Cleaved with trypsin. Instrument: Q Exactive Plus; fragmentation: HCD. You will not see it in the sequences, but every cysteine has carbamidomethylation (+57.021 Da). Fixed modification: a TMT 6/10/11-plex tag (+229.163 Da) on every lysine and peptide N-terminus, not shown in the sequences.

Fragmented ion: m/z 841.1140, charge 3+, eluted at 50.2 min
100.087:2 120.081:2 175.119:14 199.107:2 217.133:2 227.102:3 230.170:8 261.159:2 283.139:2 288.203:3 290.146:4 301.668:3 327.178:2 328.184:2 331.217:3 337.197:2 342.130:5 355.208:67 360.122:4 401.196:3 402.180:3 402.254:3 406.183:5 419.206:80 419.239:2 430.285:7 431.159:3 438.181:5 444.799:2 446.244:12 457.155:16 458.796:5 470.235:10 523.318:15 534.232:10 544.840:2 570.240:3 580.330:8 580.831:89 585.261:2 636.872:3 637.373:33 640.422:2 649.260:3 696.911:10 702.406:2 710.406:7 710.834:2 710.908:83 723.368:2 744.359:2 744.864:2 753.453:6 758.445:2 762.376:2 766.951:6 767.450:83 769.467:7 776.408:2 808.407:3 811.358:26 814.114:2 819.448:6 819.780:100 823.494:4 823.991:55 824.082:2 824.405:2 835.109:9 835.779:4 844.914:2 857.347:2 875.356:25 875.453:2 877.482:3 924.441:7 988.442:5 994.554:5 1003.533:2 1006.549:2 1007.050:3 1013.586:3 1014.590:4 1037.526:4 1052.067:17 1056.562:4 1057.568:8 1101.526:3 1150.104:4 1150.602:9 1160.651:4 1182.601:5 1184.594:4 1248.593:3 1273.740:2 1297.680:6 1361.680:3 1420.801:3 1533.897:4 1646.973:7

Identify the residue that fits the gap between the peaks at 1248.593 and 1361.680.
The gap amounts to 113.087; the matching residue is leucine or isoleucine (L/I) at residue mass 113.084.

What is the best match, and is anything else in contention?
TDKIEDIFILPEDDPM[Oxidation]R
How sure: high
Competing matches: n/a

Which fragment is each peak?
175.119: y1 +R; 419.206: y3 +PM[Oxidation]; 534.232: y4 +D; 649.260: y5 +D; 875.356: y7 +PE; 438.181: y7++; 988.442: y8 +L; 1101.526: y9 +I; 1248.593: y10 +F; 1361.680: y11 +I; 331.217: b1 +T; 446.244: b2 +D; 402.254: b3++ +K; 458.796: b4++ +I; 523.318: b5++ +E; 1160.651: b6 +D; 580.831: b6++; 1273.740: b7 +I; 637.373: b7++; 1420.801: b8 +F; 710.908: b8++; 1533.897: b9 +I; 767.450: b9++; 1646.973: b10 +L; 823.991: b10++; 994.554: b13++ +PED; 1052.067: b14++ +D; 355.208: y3-CH4SO; 401.196: y3-H2O; 402.180: y3-NH3; 470.235: y4-CH4SO; 585.261: y5-CH4SO; 811.358: y7-CH4SO; 857.347: y7-H2O; 406.183: y7-CH4SO++; 924.441: y8-CH4SO; 1037.526: y9-CH4SO; 1184.594: y10-CH4SO; 1297.680: y11-CH4SO; 758.445: b9-H2O++; 819.780: precursor-CH4SO+++; 835.109: precursor-H2O+++; 199.107: internal PE-CO; 227.102: internal PE; 261.159: internal IF; 342.130: internal PED; 360.122: internal DPM[Oxidation]; 457.155: internal PEDD; 120.081: imm(F); 230.170: whole tag

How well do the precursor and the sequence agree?
m/z (calc) = 841.1135; error = +0.6 ppm.

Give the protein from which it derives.
Xanthine dehydrogenase family protein subunit M (DQK91_14280, A0A6P1ZIL5), residues 184 to 200.